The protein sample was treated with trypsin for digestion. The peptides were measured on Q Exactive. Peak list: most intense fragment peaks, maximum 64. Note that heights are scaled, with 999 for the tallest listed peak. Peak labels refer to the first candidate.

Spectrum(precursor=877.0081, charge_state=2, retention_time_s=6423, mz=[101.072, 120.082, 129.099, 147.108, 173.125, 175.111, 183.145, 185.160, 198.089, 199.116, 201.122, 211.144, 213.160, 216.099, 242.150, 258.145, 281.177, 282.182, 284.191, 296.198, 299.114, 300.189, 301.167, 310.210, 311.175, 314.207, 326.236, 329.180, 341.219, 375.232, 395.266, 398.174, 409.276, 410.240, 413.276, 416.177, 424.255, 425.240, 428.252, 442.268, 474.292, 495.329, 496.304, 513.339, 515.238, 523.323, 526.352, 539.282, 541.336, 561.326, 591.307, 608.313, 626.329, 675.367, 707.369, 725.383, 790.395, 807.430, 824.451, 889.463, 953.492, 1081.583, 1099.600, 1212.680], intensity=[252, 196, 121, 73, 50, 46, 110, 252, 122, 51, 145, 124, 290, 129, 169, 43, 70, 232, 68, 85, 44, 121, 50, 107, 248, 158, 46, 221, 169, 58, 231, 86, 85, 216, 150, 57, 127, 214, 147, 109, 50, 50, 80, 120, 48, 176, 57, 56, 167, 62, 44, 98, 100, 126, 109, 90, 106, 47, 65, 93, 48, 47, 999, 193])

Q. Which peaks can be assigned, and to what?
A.
  101.072 Q immonium
  213.160 b2
  258.145 y2-H2O
  296.198 SLI-H2O internal
  314.207 SLI internal
  329.180 LQS internal
  341.219 b3
  410.240 b4-H2O
  416.177 VDNS internal
  425.240 PIVD internal
  428.252 b4
  442.268 LQSL internal
  474.292 y4
  513.339 a5
  523.323 b5-H2O
  539.282 PIVDN internal
  541.336 b5
  561.326 y5
  675.367 y6
  790.395 y7
  889.463 y8
  1081.583 y10-H2O
  1099.600 y10
  1212.680 y11

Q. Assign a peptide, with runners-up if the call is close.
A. VLQSLIPIVDNSVVEK (confidence 99%)